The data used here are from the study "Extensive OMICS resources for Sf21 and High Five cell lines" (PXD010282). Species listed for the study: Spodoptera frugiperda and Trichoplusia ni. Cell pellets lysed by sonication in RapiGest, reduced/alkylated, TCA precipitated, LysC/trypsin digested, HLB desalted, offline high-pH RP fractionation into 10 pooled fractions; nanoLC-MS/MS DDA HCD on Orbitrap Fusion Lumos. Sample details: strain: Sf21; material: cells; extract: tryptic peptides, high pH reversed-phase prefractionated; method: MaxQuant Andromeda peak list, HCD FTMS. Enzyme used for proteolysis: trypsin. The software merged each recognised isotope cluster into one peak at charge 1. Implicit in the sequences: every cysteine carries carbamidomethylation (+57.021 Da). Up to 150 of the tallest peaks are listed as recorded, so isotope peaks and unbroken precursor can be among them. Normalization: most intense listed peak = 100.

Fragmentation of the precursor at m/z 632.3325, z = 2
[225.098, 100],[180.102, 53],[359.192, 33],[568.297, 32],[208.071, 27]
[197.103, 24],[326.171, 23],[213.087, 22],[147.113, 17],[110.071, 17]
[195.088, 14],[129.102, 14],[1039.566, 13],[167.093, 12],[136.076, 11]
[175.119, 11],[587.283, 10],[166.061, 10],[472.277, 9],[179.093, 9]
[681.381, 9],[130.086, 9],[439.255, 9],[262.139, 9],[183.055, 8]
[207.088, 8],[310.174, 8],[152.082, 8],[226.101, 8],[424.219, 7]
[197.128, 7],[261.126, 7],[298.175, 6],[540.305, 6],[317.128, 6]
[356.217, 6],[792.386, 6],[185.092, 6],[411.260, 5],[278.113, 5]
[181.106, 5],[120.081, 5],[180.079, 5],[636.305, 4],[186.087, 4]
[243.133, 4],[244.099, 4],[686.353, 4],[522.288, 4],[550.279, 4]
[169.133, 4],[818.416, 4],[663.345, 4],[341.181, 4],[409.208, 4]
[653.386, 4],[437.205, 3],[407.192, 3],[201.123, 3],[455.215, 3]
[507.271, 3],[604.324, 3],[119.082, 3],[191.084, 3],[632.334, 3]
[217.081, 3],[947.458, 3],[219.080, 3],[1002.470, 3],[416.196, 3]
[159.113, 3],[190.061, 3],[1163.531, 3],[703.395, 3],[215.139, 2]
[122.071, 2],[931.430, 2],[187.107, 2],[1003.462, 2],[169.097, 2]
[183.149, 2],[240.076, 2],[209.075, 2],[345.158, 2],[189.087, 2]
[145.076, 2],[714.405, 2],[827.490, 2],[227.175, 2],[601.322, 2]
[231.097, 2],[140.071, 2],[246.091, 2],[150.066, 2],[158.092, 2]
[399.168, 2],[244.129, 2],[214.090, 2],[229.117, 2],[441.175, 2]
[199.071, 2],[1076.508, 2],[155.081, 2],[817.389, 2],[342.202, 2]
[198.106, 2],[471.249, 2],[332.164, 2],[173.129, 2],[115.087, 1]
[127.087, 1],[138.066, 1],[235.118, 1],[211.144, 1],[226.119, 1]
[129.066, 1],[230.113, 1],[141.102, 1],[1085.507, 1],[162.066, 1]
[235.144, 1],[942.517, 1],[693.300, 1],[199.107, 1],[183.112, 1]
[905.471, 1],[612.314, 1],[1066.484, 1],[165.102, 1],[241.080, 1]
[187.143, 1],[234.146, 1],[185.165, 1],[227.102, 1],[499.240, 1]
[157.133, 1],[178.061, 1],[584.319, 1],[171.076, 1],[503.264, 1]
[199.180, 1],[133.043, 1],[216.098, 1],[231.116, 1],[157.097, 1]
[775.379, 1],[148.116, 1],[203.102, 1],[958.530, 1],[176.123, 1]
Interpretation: SHPDILEIPDK [confident]
Modifications: none
Chemical formula: C56H90N14O19
Theoretical neutral mass: 1262.6507 Da
Precursor mass error: -0.2 ppm
Explained intensity: 45%
Cleavages seen: 9 of 10
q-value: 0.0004
Precursor neutral mass: 1262.650 Da
Residues whose order the peaks leave open: S1-H2
Ion assignments:
b2: 225.098
y3: 359.192
int. PDILE: 568.297
a2: 197.103
int. PDI: 326.171
y1: 147.113
imm(H): 110.071
y1-H2O: 129.102
y9: 1039.566
y4: 472.277
int. PDILEI: 681.381
y1-NH3: 130.086
int. PDIL: 439.255
y2: 262.139
b2-H2O: 207.088
b2 isotope: 226.101
int. ILE: 356.217
b7: 792.386
b10-H2O^2+: 550.279
b6: 663.345
y3-H2O: 341.181
int. EIPD: 455.215
precursor^2+: 632.334
y6: 714.405
y7: 827.490
y5: 601.322
y2-H2O: 244.129
int. DIL: 342.202
a2 isotope: 198.106
y8: 942.517
b8: 905.471
b2 2nd isotope: 227.102
y1 isotope: 148.116